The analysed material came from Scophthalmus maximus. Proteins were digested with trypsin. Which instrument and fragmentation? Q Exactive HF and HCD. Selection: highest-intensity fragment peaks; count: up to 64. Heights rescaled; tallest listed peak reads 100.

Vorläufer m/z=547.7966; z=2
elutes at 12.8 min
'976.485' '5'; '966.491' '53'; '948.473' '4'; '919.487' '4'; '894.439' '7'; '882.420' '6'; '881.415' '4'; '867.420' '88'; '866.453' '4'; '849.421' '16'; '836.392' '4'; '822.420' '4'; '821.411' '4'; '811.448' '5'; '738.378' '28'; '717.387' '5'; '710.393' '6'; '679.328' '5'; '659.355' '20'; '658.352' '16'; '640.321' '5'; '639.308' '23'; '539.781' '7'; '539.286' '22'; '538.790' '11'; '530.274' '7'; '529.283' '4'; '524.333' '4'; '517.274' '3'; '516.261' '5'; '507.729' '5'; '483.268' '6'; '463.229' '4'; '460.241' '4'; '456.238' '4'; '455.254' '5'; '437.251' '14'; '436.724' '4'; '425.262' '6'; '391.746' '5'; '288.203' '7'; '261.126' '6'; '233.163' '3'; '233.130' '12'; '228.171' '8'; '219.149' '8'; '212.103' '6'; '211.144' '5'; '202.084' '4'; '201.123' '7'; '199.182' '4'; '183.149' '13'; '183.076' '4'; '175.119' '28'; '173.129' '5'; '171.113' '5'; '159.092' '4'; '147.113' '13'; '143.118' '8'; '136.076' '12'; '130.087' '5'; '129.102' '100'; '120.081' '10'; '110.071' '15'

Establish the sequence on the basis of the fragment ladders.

The neutral mass calculated from the precursor m/z 547.7966 and charge 2+ is 1093.579 Da.

y ions: C-terminus first, starting mass water plus a proton (19.018):
y1 175.119: +156.101 = R
y3 437.251: +262.132 = a gap that could be V + Y
y5 639.308: +202.057 = a gap that could be D + S
y6 738.378: +99.070 = V
y7 867.420: +129.042 = E
y8 966.491: +99.071 = V
From: last y ion; to: whole peptide (MH+); difference: 128.09 = K

b ladder (N-terminus first), start = proton (1.007):
b2 228.171: +227.164 = a gap that could be K + V
b ion 821.411: +593.240 = a gap (residues unknown)
From the last b ion to the whole peptide (MH+, less water): 255.16 = a gap that could be R + V

From b 821.411, y 437.251 and the neutral mass: 163.07 = Y
From b 821.411, y 175.119 and the neutral mass: 99.06 = V

Putting the steps together: KVEV{202.057}YVR. This is not a full sequence.

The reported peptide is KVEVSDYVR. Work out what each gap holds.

202.057: SD, 202.059 by calculation
Calculated mass 1093.577 Da; observed 1093.579 Da.

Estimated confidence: 99%
Ions assigned: 136.08 -> Imm-Y, 175.12 -> y1, 211.14 -> b2-NH3, 228.17 -> b2, 437.25 -> y3, 538.79 -> p-H2O^2, 539.29 -> p-NH3^2, 639.31 -> y5, 738.38 -> y6, 821.41 -> b7, 867.42 -> y7, 948.47 -> y8-H2O, 966.49 -> y8